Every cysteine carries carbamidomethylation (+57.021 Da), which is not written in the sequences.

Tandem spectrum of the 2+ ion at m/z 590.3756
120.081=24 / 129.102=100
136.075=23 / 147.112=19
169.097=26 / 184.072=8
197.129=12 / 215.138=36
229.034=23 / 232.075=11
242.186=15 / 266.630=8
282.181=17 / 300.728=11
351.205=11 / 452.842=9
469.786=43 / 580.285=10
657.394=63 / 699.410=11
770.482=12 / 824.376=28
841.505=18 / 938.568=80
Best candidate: KLPALPTQALK
Probability correct: 0.99
PTMs: none
Elemental formula: C55H98N14O14
Theoretical neutral mass: 1178.7387 Da
Matched intensity: 64%
Cleavages seen: 5 of 10
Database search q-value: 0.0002
Source protein: FERM domain-containing protein 4A (FRMD4A, Q9P2Q2)
Taxon: Homo sapiens
Neutral mass: 1178.737 Da
Order taken from the database: K1-L2, P6-L10
Peak annotations:
m/z 129.102: y1-18
m/z 147.112: y1
m/z 169.097: internal PA
m/z 242.186: b2
m/z 282.181: internal LPA
m/z 469.786: y9(2+)
m/z 657.394: y6
m/z 770.482: y7
m/z 841.505: y8
m/z 938.568: y9

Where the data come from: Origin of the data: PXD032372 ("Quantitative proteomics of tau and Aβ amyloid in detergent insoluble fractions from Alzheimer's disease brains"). Sampled organism(s): Homo sapiens. Experimental condition: material: frontal cortex; clinical group: Alzheimer's disease. Protease: trypsin. Acquisition: HCD on Orbitrap Eclipse.